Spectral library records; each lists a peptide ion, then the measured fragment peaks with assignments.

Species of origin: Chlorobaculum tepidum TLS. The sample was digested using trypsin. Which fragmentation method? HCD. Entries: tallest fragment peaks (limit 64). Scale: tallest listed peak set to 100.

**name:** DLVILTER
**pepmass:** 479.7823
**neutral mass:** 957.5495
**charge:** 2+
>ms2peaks
183.113	4.2
185.129	5.4
185.165	19.4 "internal-LV-CO"
186.124	2.9
197.129	3.6 "internal-LT-H2O"
199.181	2.4 "internal-IL-CO"
201.112	3.2
201.123	97.5 "a2"
201.134	2.5
204.135	2.5
213.160	5.3 "internal-LV"
215.139	14.6 "internal-LT"
225.160	2.8
227.175	2.4 "internal-IL"
229.118	72.7 "b2"
231.098	2.3 "internal-TE"
242.186	2.1
243.134	11.1
245.077	6.5
249.159	2.0
260.197	20.2
269.125	3.7
270.182	4.4
283.165	1.9
287.134	2.2 "y2-NH3"
300.156	10.1
304.162	2.1 "y2"
312.155	3.3
328.187	17.7 "b3"
331.234	21.3
338.743	1.8
340.150	7.2
358.161	29.8
386.209	1.8
388.183	4.3 "y3-NH3"
401.240	6.6
405.210	17.6 "y3"
411.188	7.1
413.240	3.6
429.198	23.9
441.270	2.4 "b4"
443.250	6.2
444.318	17.8
455.615	2.2
471.244	5.1
500.281	2.1 "y4-H2O"
501.269	2.1 "y4-NH3"
514.288	7.8
518.294	59.7 "y4"
542.283	17.3
559.346	29.9
585.156	2.2
613.365	3.8 "y5-H2O"
631.328	1.9
631.378	100.0 "y5"
642.424	2.0
662.329	2.4
670.377	6.9
674.343	2.7
688.388	58.2
730.372	2.2
730.446	62.1 "y6"
801.472	45.4
853.510	2.3
Estimated probability: 99%

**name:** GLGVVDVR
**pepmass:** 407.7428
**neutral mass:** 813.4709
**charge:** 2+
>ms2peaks
187.108	2.3 "internal-VD-CO"
197.128	1.1
197.165	1.1
211.144	1.2
215.103	3.4 "internal-VD"
215.139	2.3
221.129	1.1
225.160	1.3
228.134	13.5 "b3"
256.165	1.3 "internal-GVV"
257.161	5.3 "y2-NH3"
274.188	100.0 "y2"
281.197	2.8
299.208	4.8
314.171	1.7 "internal-VVD"
347.168	1.5
371.193	3.4 "internal-GVVD"
372.189	2.9 "y3-NH3"
389.215	7.7 "y3"
398.737	2.6 "precursor-H2O++"
460.251	1.8
471.256	2.4 "y4-NH3"
488.283	17.8 "y4"
523.287	2.9 "b6-H2O"
552.314	1.8
573.337	1.3
587.352	5.4 "y5"
627.348	1.6 "y6-NH3"
630.395	1.1
644.373	57.8 "y6"
667.341	2.0
Estimated probability: 99%

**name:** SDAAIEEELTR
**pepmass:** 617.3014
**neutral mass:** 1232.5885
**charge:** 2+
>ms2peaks
185.129	3.4 "internal-AI"
187.071	3.7 "internal-DA"
187.144	4.8 "internal-LT-CO"
197.129	3.3 "internal-LT-H2O"
200.139	3.6
201.123	6.1
203.066	34.9 "b2"
213.087	2.9
215.139	7.9 "internal-LT"
229.118	6.7
231.098	5.0 "internal-EE-CO"
241.082	4.6 "internal-EE-H2O"
242.150	3.5
243.134	6.3 "internal-IE"
246.108	4.3 "a3"
256.093	5.9 "b3-H2O"
258.109	3.3 "internal-DAA"
259.093	9.9 "internal-EE"
271.176	8.5
274.086	3.6
274.103	70.8 "b3"
276.167	6.5 "y2"
288.204	3.3
299.136	6.1
312.156	7.5
317.146	6.5 "a4"
327.130	4.2 "b4-H2O"
330.166	10.6
345.141	32.6 "b4"
358.209	3.5
363.199	3.3
372.224	6.7 "y3-NH3"
375.235	6.6
389.251	10.1 "y3"
425.240	5.3
430.238	4.9
431.240	6.0
458.223	3.4 "b5"
476.284	5.3
502.335	32.8
518.294	14.2 "y4"
542.307	4.9
573.336	4.4
585.303	2.8
599.350	6.1
600.336	8.6
629.323	3.2 "y5-H2O"
647.336	29.7 "y5"
658.351	3.1
704.397	5.5
758.369	12.6 "y6-H2O"
776.378	100.0 "y6"
797.479	3.0
833.427	6.1
838.442	8.1
860.473	3.7
861.474	7.8
876.443	3.0
889.462	67.7 "y7"
902.439	4.1
918.513	5.5
960.500	33.7 "y8"
991.468	9.2
1031.537	16.5 "y9"
Estimated probability: 99%

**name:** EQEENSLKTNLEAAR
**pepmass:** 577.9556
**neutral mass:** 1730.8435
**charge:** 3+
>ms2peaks
199.180	37.3
201.123	12.8 "internal-SL"
203.066	13.5
212.103	28.9
220.207	15.0
226.081	15.3
227.175	14.9
233.164	38.0
239.096	18.0
240.098	88.4 "b2-H2O"
241.082	22.2 "b2-NH3"
245.124	39.0
258.108	20.0 "b2"
259.092	19.4 "internal-EE"
268.126	15.6
300.063	17.9
317.193	40.8 "y3"
317.988	12.8
355.070	23.9
356.070	65.3
369.140	15.0 "b3-H2O"
396.309	13.0
428.225	13.7 "y4-H2O"
444.247	16.3
446.237	43.6 "y4"
451.756	37.7 "y8++"
453.718	15.6
462.267	100.0
481.240	14.0
514.348	14.1
551.814	22.2 "y10++"
554.043	13.0
559.283	18.2
559.326	20.0
560.277	13.6
561.267	17.7
588.301	14.2
608.836	23.6 "y11++"
620.539	13.8
673.360	52.3 "y6"
720.365	20.9
728.871	29.6 "y13-H2O++"
737.878	44.7 "y13++"
768.328	20.6
774.410	81.5 "y7"
793.408	17.3
827.470	20.5
832.394	14.7
834.515	14.1
872.094	14.2
896.384	26.9
902.505	41.6 "y8"
915.485	16.8
928.510	24.5
954.487	20.9
1041.483	18.9 "b9-H2O"
1114.184	15.9
1466.839	14.0
1566.106	14.0
Estimated probability: 99%